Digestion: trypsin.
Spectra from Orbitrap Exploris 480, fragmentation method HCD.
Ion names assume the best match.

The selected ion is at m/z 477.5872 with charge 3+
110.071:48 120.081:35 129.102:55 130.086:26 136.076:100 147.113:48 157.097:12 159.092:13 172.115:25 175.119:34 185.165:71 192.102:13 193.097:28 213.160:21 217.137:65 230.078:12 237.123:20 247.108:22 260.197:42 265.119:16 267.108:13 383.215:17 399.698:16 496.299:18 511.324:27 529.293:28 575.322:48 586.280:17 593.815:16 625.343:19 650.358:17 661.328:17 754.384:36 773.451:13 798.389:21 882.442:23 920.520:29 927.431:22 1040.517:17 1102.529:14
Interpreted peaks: 147.113 is y1 +K, 260.197 is y2 +L, 773.451 is y6, 920.520 is y7 +F, 529.293 is y8^2+ +H, 593.815 is y9^2+ +E, 650.358 is y10^2+ +L, 586.280 is b9^2+, 129.102 is y1-H2O, 130.086 is y1-NH3, 217.137 is a2, 110.071 is imm. H, 120.081 is imm. F
Proposed peptides:
#1 MLEHFIREDLK [0.99]
PTMs: none | Calculated monoisotopic mass: 1429.7388 Da | Explained intensity: 39% | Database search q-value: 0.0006 | Neutral mass: 1429.740 Da
Probable second peptide in the scan: VILGYQEELAHR [z=3] - 175.119 is y1, 213.160 is b2, 383.215 is y3, 496.299 is y4, 625.343 is y5, 754.384 is y6, 882.442 is y7, 1102.529 is y9